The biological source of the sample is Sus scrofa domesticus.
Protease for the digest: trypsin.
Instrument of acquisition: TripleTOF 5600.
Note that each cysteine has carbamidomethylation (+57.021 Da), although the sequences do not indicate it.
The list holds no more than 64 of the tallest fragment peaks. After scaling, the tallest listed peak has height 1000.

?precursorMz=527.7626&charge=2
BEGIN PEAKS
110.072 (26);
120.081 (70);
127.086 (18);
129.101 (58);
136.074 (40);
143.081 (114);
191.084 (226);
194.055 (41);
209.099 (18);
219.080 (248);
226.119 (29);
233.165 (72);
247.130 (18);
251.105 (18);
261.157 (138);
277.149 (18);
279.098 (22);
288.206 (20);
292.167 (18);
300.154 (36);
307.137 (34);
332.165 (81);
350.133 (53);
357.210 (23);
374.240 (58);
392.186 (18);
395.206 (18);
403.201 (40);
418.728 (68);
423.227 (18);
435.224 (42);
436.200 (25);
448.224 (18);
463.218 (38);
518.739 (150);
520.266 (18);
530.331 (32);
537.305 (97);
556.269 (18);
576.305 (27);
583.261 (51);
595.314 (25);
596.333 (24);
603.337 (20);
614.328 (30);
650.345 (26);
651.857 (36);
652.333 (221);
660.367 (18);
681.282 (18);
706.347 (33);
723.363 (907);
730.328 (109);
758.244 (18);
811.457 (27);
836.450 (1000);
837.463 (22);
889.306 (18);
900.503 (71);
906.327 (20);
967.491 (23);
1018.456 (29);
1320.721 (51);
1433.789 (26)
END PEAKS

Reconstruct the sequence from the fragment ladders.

Precursor neutral mass is 1053.511 Da (m/z 527.7626, charge state 2+).

y-ion ladder, read starting at the C-terminus, from H2O plus a proton (19.018):
y2 261.157: +242.139 = a mass that would fit E + L/I, or K + N
y3 374.240: +113.083 = L/I
y4 537.305: +163.065 = Y
y5 652.333: +115.028 = D
y6 723.363: +71.030 = A
y7 836.450: +113.087 = L/I
y8 967.491: +131.041 = M
From: last y ion; to: whole peptide (MH+); difference: 87.03 = S

The b series is read from the N-terminus and starts from a proton (1.007):
b2 219.080: +218.073 = a mass that would fit A + M(+15.99), or M + S
b3 332.165: +113.085 = L/I
b4 403.201: +71.036 = A
b6 681.282: +278.081 = a mass that would fit D + Y, or M + M(+15.99)
End of the b ladder to MH+ - H2O: 355.23 = an open gap

From these steps alone: SMLADYL[242.139 Da]. L = Leu or Ile.

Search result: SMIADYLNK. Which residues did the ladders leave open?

NK weighs 242.138, for the gap of 242.139.
Peptide mass: 1053.516 Da (calculated).

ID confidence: highly likely, 90%
Explained peaks:
mz,ion
129.101,y1-H2O+
136.074,Imm-Y
191.084,a2+
219.080,b2+
251.105,internal DY-CO
261.157,y2+
279.098,internal DY
300.154,internal IAD
332.165,b3+
350.133,internal ADY
357.210,y3-NH3+
374.240,y3+
403.201,b4+
418.728,y7++
463.218,internal IADY
520.266,y4-NH3+
537.305,y4+
652.333,y5+
681.282,b6+
706.347,y6-NH3+
723.363,y6+
836.450,y7+
967.491,y8+